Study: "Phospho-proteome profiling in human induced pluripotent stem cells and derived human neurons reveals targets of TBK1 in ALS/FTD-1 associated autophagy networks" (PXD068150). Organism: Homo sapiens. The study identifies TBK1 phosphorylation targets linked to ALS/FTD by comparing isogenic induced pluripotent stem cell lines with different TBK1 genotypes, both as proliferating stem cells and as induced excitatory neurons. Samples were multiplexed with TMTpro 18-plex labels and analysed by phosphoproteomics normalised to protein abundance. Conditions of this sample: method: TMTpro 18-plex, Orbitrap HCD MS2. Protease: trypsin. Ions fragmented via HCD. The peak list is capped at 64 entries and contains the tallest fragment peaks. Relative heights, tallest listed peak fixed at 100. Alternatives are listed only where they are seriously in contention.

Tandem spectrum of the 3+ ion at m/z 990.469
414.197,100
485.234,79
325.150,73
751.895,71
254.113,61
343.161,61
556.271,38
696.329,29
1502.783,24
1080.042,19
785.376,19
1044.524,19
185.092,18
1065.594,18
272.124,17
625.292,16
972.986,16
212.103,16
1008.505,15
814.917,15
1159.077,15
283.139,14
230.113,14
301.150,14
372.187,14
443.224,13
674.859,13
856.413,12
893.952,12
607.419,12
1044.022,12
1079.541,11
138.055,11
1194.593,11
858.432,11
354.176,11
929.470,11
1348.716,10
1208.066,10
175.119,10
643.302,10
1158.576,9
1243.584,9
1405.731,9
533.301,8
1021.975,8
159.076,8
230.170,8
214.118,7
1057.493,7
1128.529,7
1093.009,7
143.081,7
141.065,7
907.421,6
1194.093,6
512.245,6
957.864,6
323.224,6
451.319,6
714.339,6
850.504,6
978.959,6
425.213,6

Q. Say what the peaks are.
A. 175.12: y1+ +R, 607.42: y2+ +K[+304.2071], 850.50: y5+ +GGE, 1065.59: y8+ +GSA, 533.30: y8++, 1348.72: y11+ +PGE, 674.86: y11++, 1405.73: y12+ +G, 1502.78: y13+ +P, 751.90: y13++, 907.42: y16++ +SGS[+79.9663], 1021.98: y19++ +SAA, 1057.49: y20++ +A, 1093.01: y21++ +A, 1128.53: y22++ +A, 185.09: b2+ +[+42.0106]-AA, 272.12: b3+ +S, 343.16: b4+ +A, 414.20: b5+ +A, 485.23: b6+ +A, 556.27: b7+ +A, 643.30: b8+ +S, 714.34: b9+ +A, 785.38: b10+ +A, 856.41: b11+ +A, 1243.58: b16+, 814.92: y15-H3PO4++, 858.43: y16-H3PO4++, 893.95: y17-H3PO4++, 929.47: y18-H3PO4++, 972.99: y19-H3PO4++, 1008.51: y20-H3PO4++, 1044.02: y21-H3PO4++, 1079.54: y22-H3PO4++, 1158.58: y24-H3PO4++, 1194.09: y25-H3PO4++, 254.11: b3-H2O+, 325.15: b4-H2O+, 625.29: b8-H2O+, 696.33: b9-H2O+, 141.07: int AS-H2O, 143.08: int AA, 159.08: int AS, 212.10: int GPG, 214.12: int AAA, 230.11: int ASA, 301.15: int ASAA, 1044.52: y21-H3PO4++ M+1, 1080.04: y22-H3PO4++ M+1, 1159.08: y24-H3PO4++ M+1, 1194.59: y25-H3PO4++ M+1

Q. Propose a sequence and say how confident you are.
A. [+42.0106]-AASAAAASAAAASAASGS[+79.9663]PGPGEGSAGGEK[+304.2071]R
Estimated confidence: near certain, 98%

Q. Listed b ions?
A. b2, b3, b4, b5, b6, b7, b8, b9, b10, b11 and b16.

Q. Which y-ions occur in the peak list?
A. y1, y2, y5, y8, y11, y12, y13, y16, y19, y20, y21 and y22.

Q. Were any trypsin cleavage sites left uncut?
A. After K30; 1 in total.

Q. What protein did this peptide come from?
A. Transcription intermediary factor 1-beta (TRIM28, Q13263), residues 2 to 32.